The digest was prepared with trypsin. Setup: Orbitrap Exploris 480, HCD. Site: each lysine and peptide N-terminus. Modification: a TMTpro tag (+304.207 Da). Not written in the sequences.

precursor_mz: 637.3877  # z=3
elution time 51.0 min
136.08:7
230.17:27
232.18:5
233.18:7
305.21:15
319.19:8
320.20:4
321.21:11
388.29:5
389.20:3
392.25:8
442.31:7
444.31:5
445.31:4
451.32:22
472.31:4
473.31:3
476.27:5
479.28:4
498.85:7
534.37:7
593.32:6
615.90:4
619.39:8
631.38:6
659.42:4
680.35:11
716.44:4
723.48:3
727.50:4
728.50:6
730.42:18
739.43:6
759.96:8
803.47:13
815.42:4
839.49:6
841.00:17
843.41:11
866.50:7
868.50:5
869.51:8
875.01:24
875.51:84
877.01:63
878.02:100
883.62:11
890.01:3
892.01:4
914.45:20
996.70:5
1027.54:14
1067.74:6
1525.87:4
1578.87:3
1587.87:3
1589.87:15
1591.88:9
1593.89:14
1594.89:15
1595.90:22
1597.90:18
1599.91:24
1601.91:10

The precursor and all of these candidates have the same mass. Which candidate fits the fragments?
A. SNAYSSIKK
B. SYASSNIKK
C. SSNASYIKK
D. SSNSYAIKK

D, that is, SSNSYAIKK.

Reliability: very high
Fragment assignments:
136.08,imm. Y
305.21,whole tag
392.25,b1
442.31,y2^2
451.32,y1
479.28,b2
498.85,y3^2
534.37,y4^2
593.32,b3
615.90,y5^2
631.38,precursor-H2O^3
659.42,y6^2
680.35,b4
716.44,y7^2
730.42,b8^2
759.96,y8^2
815.42,a5
843.41,b5
883.62,y2
914.45,b6
996.70,y3
1027.54,b7
1067.74,y4